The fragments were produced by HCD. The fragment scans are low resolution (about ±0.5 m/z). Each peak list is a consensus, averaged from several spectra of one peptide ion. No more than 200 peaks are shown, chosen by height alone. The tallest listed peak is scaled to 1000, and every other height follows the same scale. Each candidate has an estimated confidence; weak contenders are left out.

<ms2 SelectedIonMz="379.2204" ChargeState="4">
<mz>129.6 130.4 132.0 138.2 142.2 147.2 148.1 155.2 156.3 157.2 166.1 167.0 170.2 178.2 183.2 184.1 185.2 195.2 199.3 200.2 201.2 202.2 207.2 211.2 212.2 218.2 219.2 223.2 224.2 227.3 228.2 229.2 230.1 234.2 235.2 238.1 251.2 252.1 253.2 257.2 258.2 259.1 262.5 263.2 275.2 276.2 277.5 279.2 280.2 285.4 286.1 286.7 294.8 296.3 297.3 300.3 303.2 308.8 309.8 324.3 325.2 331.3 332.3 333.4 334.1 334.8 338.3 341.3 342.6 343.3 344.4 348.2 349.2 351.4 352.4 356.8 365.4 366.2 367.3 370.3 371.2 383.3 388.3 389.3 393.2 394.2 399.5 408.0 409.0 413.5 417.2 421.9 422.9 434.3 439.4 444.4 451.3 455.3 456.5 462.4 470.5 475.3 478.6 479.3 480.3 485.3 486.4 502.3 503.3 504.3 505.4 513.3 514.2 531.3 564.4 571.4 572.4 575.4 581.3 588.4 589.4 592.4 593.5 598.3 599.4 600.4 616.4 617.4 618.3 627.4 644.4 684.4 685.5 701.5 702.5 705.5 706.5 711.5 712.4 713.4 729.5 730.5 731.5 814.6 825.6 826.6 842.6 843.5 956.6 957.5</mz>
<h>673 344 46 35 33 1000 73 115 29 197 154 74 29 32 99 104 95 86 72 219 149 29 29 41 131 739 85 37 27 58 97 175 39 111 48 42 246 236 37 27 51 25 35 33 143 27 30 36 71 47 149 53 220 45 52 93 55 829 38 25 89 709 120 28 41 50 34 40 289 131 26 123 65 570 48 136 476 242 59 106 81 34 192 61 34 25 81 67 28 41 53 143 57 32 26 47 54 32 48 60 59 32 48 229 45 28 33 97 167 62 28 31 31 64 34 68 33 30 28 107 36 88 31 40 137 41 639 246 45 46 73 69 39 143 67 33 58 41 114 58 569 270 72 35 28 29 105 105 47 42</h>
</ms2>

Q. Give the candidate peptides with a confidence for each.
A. IHHNNLINNILAK, probability 0.99

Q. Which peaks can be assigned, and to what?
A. y1 at 147.2 | b5^2 at 308.8 | y2 at 218.2 | y3 at 331.3 | b5 at 616.4 | b6 at 729.5 | b6^2 at 365.4 | b6 iso1 at 730.5 | b5 iso1 at 617.4 | b2 at 251.2 | y2-18 at 200.2 | b3 at 388.3 | b7^2 at 421.9 | b5-17 at 599.4 | a5 at 588.4 | b3-18 at 370.3 | b7 at 842.6 | b4 at 502.3 | b10^2 at 592.4 | b3 iso1 at 389.3 | b8 at 956.6 | y4 at 444.4 | b5-17 iso1 at 600.4

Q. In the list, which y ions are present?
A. y1, y2, y3 and y4.